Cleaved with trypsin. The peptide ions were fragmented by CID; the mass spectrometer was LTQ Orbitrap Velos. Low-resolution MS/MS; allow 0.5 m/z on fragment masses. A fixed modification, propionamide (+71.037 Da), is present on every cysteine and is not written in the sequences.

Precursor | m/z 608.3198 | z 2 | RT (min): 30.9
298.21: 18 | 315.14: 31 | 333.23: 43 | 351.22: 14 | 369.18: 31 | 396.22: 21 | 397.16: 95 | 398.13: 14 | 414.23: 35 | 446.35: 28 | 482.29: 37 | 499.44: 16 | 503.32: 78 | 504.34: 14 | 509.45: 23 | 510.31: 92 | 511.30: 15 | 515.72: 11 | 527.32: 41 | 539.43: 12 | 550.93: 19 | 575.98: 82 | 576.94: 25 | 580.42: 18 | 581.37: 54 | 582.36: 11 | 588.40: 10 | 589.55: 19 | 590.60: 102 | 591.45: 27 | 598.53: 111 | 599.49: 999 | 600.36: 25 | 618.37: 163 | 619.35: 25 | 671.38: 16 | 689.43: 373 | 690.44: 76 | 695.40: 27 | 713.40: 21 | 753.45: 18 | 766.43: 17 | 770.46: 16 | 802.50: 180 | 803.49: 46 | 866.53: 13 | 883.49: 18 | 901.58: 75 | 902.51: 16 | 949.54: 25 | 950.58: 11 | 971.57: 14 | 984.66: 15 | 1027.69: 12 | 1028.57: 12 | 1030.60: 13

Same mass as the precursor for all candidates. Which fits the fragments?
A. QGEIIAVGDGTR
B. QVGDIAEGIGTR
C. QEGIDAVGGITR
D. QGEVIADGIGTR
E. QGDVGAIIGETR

Candidate D, QGEVIADGIGTR.

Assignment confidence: 99%
Assignments: {"333.23": "y3", "446.35": "y4", "503.32": "y5", "618.37": "y6", "689.43": "y7", "802.50": "y8", "901.58": "y9", "315.14": "b3", "414.23": "b4", "527.32": "b5", "598.53": "b6", "713.40": "b7", "396.22": "b4-H2O", "397.16": "b4-NH3", "509.45": "b5-H2O", "510.31": "b5-NH3", "581.37": "b6-NH3", "695.40": "b7-H2O", "599.49": "prec-H2O 2+", "398.13": "b4-NH3 13C", "504.34": "y5 13C", "511.30": "b5-NH3 13C", "582.36": "b6-NH3 13C", "619.35": "y6 13C", "690.44": "y7 13C", "803.49": "y8 13C", "902.51": "y9 13C"}